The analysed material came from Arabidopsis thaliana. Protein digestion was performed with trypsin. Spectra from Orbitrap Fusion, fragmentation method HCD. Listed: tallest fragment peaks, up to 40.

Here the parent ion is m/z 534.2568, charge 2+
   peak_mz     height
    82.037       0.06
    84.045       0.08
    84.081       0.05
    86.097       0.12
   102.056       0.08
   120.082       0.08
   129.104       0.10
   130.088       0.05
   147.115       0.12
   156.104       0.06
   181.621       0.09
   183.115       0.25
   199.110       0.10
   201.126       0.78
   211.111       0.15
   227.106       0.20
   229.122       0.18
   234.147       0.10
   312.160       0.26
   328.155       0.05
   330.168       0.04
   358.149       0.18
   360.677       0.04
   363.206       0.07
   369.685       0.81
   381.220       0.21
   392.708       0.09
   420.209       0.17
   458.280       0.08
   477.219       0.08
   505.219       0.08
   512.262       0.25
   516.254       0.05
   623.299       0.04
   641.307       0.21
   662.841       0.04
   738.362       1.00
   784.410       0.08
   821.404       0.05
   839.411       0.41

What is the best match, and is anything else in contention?
EVTPEMFSK
Match probability: 99%
Lower-ranked matches: nothing close

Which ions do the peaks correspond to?
84.045 Imm-E-H2O; 84.081 Imm-K-NH3; 102.056 a1; 120.082 Imm-F; 129.104 y1-H2O; 130.088 y1-NH3; 147.115 y1; 199.110 TP internal; 201.126 a2; 211.111 b2-H2O; 227.106 PE internal; 229.122 b2; 234.147 y2; 312.160 b3-H2O; 328.155 TPE internal; 330.168 b3; 358.149 PEM internal; 360.677 y6-H2O(2+); 363.206 y3-H2O; 369.685 y6(2+); 381.220 y3; 420.209 y7(2+); 505.219 PEMF internal; 512.262 y4; 623.299 y5-H2O; 641.307 y5; 738.362 y6; 821.404 y7-H2O; 839.411 y7

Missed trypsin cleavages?
No missed sites.

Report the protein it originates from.
Vesicle-associated protein 1-1 (PVA11, Q8VZ95), residues 118 to 126; number of other genes with the same peptide: 2.

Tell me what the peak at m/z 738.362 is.
The signal at m/z 738.362 is annotated y6: the last 6 residues (PEMFSK), charge 1+.

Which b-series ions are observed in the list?
b2 and b3.